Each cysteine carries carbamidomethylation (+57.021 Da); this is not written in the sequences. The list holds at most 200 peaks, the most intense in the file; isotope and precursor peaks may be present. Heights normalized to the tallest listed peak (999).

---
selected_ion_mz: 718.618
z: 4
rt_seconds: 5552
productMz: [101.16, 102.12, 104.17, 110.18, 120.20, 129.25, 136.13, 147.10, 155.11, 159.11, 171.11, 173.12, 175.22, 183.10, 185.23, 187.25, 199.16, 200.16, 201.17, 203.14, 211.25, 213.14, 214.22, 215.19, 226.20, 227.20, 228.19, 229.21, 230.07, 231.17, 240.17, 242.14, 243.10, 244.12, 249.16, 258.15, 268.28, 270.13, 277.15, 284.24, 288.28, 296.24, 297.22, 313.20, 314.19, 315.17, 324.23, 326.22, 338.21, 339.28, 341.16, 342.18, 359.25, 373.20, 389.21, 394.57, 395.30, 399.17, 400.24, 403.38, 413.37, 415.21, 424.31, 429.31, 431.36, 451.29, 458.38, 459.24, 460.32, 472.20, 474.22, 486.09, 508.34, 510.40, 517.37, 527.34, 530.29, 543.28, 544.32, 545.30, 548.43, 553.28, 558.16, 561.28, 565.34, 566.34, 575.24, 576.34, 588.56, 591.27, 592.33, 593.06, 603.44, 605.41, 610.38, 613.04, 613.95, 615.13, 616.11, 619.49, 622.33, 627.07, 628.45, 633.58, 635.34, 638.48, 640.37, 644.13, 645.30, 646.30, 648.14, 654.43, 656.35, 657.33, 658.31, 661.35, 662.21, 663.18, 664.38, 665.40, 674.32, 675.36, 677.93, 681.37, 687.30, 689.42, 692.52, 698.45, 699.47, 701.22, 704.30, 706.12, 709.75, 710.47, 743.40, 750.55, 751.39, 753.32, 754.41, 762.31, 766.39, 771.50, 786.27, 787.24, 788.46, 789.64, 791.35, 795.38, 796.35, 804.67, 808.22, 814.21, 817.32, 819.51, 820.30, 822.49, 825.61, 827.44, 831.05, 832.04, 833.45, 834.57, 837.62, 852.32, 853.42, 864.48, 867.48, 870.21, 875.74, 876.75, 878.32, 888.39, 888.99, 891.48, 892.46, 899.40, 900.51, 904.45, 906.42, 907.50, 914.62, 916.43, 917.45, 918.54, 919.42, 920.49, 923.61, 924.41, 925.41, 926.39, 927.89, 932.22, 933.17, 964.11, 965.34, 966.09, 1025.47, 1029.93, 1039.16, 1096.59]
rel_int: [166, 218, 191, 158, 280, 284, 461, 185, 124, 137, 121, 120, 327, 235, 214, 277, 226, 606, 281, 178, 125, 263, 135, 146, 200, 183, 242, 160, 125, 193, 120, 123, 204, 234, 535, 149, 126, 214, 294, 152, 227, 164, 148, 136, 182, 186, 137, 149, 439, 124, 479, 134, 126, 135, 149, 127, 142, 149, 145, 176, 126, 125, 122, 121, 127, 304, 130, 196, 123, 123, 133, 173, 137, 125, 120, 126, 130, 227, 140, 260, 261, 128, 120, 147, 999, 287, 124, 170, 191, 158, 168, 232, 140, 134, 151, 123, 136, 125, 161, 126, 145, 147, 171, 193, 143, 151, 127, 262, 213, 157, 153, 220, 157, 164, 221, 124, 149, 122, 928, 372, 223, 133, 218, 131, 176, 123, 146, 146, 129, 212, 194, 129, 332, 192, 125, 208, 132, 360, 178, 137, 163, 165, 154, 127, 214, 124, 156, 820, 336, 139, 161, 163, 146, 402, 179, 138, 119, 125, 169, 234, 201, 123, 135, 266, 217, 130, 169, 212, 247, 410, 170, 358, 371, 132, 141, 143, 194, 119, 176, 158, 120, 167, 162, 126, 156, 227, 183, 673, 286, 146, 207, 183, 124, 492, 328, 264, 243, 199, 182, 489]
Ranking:
- IYADKLEADKVATLEDATEMVNLYR 0.50
- LYADKLEADKVATLEDATEMVNLYR 0.50
Fragment assignments (first sequence):
- imm(Y), 136.13
- y1, 175.22
- a2, 249.16
- b2, 277.15
- y2, 338.21
- y3, 451.29
- y4, 565.34
- y4 M+1, 566.34
- b5, 591.27
- y5, 664.38
- y5 M+1, 665.40
- b13++, 709.75
- y6, 795.38
- y6 M+1, 796.35
- b7, 833.45
- b7 M+1, 834.57
- b16++, 888.39
- b8, 904.45
- y7, 924.41
- y7 M+1, 925.41
- y8, 1025.47
- b19++, 1039.16
- y9, 1096.59

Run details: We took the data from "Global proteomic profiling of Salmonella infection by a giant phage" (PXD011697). Sample from Salmonella phage SPN3US. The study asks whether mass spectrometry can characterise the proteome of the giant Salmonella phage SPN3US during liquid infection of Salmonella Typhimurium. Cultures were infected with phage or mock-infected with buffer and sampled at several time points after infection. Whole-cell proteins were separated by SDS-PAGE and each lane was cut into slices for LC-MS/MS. Protein digestion was performed with trypsin. Instrument | Orbitrap Fusion Lumos. Fragment masses are of low resolution, good to about 0.5 m/z.